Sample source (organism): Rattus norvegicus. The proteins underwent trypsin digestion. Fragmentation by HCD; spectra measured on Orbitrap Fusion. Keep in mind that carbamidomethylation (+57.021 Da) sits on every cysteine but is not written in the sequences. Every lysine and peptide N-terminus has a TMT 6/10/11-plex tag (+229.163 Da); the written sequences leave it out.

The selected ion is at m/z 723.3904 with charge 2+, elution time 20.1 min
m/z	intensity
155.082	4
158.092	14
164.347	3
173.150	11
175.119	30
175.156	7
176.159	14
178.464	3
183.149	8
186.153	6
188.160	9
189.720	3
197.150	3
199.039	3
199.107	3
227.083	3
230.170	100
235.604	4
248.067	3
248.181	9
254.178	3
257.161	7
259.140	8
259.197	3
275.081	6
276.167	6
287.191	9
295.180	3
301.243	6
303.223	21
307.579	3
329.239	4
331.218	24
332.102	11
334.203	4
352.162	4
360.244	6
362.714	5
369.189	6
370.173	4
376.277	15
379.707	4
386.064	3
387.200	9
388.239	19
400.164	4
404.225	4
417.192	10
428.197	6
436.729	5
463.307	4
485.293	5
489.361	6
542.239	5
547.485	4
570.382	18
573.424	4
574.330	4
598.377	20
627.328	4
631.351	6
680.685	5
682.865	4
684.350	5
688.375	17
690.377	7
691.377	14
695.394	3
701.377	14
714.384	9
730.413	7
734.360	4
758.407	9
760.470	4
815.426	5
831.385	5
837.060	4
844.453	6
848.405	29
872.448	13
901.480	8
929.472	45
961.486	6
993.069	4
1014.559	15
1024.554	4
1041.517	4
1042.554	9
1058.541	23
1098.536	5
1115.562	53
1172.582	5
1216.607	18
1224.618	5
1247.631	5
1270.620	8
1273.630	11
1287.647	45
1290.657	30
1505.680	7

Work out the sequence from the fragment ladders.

The precursor m/z of 723.3904 at charge 2+ translates to a neutral mass of 1444.766 Da.

y series | from C-terminus | start H2O + H+ (19.018):
y1 175.119: +156.101 = R
y2 276.167: +101.048 = T
y3 404.225: +128.058 = Q
y5 574.330: +170.105 = a gap, perhaps A + V, or G + L/I
y6 631.351: +57.021 = G
y7 688.375: +57.024 = G
y8 848.405: +160.030 = C(+57.02)
y9 961.486: +113.081 = L/I
y10 1058.541: +97.055 = P
y11 1115.562: +57.021 = G
Gap from the last y ion to MH+: 330.21 = T with the terminal +229.16

From a start of one proton (1.007), the b ions read from the N-terminal end:
b1 331.218: +330.211 = T with the terminal +229.16
b2 388.239: +57.021 = G
b3 485.293: +97.054 = P
b4 598.377: +113.084 = L/I
b5 758.407: +160.030 = C(+57.02)
b6 815.426: +57.019 = G
b7 872.448: +57.022 = G
b8 929.472: +57.024 = G
b9 1042.554: +113.082 = L/I
Mass difference, last b ion to MH+ minus H2O: 385.21 = a gap, not read here

Peptide matched to the spectrum: TGPICGGGIQTR, computed mass 1444.766 Da. Telling L from I takes more than these masses.

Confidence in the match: confident
Marked peaks: 230.170 cleaved tag | 1115.562 y11 | 929.472 b8 | 175.119 y1 | 848.405 y8 | 331.218 b1 | 1058.541 y10 | 303.223 a1 | 598.377 b4 | 388.239 b2 | 570.382 a4 | 688.375 y7 | 1014.559 a9 | 158.092 y1-NH3 | 872.448 b7 | 332.102 int CGGG | 1042.554 b9 | 758.407 b5 | 387.200 y3-NH3 | 714.384 precursor-H2O++ | 259.140 y2-NH3 | 901.480 a8 | 730.413 a5 | 360.244 a2 | 428.197 int GPIC | 631.351 y6 | 961.486 y9 | 275.081 int CGG | 844.453 a7 | 276.167 y2 | 542.239 int PICGGG | 831.385 y8-NH3 | 1098.536 y11-NH3 | 485.293 b3 | 815.426 b6 | 1041.517 y10-NH3 | 404.225 y3 | 574.330 y5 | 155.082 int GP